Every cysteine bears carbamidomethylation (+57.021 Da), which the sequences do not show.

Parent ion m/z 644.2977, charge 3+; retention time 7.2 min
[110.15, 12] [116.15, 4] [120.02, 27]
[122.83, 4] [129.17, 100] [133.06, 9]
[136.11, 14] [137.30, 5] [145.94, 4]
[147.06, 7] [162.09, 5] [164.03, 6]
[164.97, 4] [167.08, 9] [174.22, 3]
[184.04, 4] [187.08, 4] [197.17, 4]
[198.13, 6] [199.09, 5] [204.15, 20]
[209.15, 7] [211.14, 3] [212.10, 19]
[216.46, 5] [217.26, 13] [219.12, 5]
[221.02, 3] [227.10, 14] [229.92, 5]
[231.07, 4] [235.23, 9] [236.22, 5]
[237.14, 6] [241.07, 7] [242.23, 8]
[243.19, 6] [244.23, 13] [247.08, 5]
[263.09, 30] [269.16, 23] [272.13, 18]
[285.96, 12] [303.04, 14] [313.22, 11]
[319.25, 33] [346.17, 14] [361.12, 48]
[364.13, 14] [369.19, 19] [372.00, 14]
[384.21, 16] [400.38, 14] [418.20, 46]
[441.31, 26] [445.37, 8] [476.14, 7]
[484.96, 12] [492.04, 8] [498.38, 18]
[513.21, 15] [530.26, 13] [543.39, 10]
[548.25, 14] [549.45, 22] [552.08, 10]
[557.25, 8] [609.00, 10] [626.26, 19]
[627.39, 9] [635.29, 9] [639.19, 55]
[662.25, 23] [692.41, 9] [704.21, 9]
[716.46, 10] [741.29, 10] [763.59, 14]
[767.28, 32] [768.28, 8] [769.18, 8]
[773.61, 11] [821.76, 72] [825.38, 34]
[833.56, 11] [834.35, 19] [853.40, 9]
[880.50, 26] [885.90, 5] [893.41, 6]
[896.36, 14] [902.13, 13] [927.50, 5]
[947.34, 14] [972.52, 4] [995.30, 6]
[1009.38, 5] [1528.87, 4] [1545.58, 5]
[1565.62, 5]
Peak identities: {"imm F": 120.02, "imm Y": 136.11, "b2-NH3": 272.13, "y3": 361.12, "b3-NH3": 369.19, "y6²⁺": 384.21, "b7²⁺": 418.20, "y4": 476.14, "b14³⁺": 543.39, "b5": 557.25, "y5": 639.19, "y12²⁺": 716.46, "y6": 767.28, "y6 M+1": 768.28, "y13²⁺": 773.61, "y14²⁺": 821.76, "y7": 880.50, "y15²⁺": 902.13, "y8": 1009.38, "y13": 1545.58}
Suggested sequence: KCPNGMFSEIKYDGER, 99%
PTMs: only the fixed ones; Calculated monoisotopic mass: 1929.8713 Da; Mass error: -0.0 ppm; Backbone bonds with an ion: 13 of 15

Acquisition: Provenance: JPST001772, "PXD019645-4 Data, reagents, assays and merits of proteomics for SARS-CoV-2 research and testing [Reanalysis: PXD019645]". Cell lysates digested, fractionated, analysed by LC-MS/MS on an Orbitrap Fusion Lumos. Protease: trypsin. Instrument for these spectra: Orbitrap Fusion Lumos. The fragment scans are low resolution (about ±0.5 m/z).